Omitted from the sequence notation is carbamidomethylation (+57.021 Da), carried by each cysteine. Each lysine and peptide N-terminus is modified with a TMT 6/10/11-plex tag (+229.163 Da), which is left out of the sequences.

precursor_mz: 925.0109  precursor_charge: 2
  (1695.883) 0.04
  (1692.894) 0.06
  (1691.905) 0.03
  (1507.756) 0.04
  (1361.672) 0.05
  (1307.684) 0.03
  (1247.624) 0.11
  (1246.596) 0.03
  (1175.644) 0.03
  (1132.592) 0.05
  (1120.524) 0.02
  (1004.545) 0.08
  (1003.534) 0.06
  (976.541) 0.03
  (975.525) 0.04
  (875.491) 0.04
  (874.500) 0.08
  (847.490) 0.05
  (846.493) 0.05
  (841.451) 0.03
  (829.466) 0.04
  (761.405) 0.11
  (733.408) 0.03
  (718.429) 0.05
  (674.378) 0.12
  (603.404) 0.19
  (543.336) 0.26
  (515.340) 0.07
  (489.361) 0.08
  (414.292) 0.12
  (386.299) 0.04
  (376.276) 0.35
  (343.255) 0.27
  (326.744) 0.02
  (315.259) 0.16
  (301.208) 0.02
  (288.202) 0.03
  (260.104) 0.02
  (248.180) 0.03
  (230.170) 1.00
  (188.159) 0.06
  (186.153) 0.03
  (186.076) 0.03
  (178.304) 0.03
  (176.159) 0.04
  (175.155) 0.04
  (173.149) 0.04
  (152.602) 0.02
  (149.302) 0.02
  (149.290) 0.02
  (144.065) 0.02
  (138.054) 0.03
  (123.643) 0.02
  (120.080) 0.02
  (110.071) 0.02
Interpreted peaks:
376.276	y(1) +K
489.361	y(2) +I
603.404	y(3) +N
718.429	y(4) +D
846.493	y(5) +Q
975.525	y(6) +E
1175.644	y(8) +SL
343.255	b(1) +L
414.292	b(2) +A
543.336	b(3) +E
674.378	b(4) +M
761.405	b(5) +S
874.500	b(6) +L
1003.534	b(7) +E
829.466	y(5)-NH3
315.259	a(1)
386.299	a(2)
515.340	a(3)
733.408	a(5)
230.170	intact tag
847.490	y(5) 13C
Assignment: LAEMSLEQDNIK
Certainty: confident, 99%
Chemical formula: C74[13C]8H139N17[15N]2O26S
Calculated monoisotopic mass: 1848.0068 Da
Matched intensity: 73%
Observed mass: 1848.007 Da
Order not fixed by the main ion series: none

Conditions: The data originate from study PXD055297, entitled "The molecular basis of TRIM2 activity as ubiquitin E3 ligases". The study's record names Homo sapiens and Mus musculus. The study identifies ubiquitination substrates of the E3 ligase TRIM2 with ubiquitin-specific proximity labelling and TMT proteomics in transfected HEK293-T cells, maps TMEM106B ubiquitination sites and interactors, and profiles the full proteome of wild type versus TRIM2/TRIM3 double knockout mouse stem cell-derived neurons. The sample: method: TMT isobaric labelling, high pH reversed-phase fractionation, nanoLC-MS/MS DDA; fraction: fraction 11. The proteins were cleaved with trypsin. The fragments were produced by HCD.